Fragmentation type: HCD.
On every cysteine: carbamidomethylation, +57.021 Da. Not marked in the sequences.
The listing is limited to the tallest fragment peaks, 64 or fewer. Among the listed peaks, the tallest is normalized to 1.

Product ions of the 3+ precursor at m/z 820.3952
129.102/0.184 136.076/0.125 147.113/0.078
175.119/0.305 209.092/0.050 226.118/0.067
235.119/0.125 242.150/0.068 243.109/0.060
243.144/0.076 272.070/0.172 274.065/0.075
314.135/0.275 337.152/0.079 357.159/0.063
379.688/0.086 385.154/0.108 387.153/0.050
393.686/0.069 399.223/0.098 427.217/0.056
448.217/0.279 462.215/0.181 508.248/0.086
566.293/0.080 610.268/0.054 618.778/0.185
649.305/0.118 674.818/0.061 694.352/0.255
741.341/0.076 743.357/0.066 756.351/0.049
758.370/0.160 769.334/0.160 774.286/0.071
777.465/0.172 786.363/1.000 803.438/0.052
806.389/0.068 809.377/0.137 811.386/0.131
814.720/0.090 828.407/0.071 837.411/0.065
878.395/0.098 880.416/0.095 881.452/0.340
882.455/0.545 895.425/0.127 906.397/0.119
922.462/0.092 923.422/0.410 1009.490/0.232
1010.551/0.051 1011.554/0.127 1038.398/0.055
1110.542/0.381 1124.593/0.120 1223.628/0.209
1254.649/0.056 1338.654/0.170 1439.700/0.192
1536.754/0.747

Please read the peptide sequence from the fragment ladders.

Given a precursor m/z of 820.3952 and a charge of 3+, the neutral mass equals 2458.164 Da.

Starting from water plus a proton (19.018), the y series reads from the C-terminus:
y1 175.119: +156.101 = R
y ion 566.293: +391.174 = a gap of unknown composition
y ion 694.352: +128.059 = Q
y ion 809.377: +115.025 = D
y ion 922.462: +113.085 = L/I
y ion 1009.490: +87.028 = S
y ion 1110.542: +101.052 = T
y ion 1223.628: +113.086 = L/I
y ion 1338.654: +115.026 = D
y ion 1439.700: +101.046 = T
y ion 1536.754: +97.054 = P
From: last y ion; to: whole peptide (MH+); difference: 922.42 = a gap of unknown composition

Here is the b series, read from the N-terminus and starting from a proton (1.007):
b ion 649.305: +648.298 = a gap of unknown composition
b ion 786.363: +137.058 = H
b ion 923.422: +137.059 = H

Sequence with mass gaps: <gap 648.298>HHPTDLTSLDQ<gap 391.174>R. L stands for leucine or isoleucine, which have the same mass.

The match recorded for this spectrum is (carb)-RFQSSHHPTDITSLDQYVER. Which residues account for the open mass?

(carb)-RFQSS weighs 648.298, for the gap of 648.298.
YVE weighs 391.174, for the gap of 391.174.
Total: 2458.163 Da calculated, 2458.164 Da from the precursor.

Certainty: 99%
Peak annotations: imm(Y) at 136.076 | y_1 at 175.119 | int HP at 235.119 | int PTD at 314.135 | b_6²⁺ at 393.686 | int PTDI at 427.217 | b_7²⁺ at 462.215 | y_4 at 566.293 | b_10-NH3²⁺ at 610.268 | b_10²⁺ at 618.778 | b_5 at 649.305 | y_5 at 694.352 | a_6 at 758.370 | b_6-NH3 at 769.334 | b_6 at 786.363 | y_6 at 809.377 | p-NH3³⁺ at 814.720 | y_14-H2O²⁺ at 828.407 | y_14²⁺ at 837.411 | a_7 at 895.425 | b_7-NH3 at 906.397 | y_7 at 922.462 | b_7 at 923.422 | y_8 at 1009.490 | y_9 at 1110.542 | y_10 at 1223.628 | y_11 at 1338.654 | y_12 at 1439.700 | y_13 at 1536.754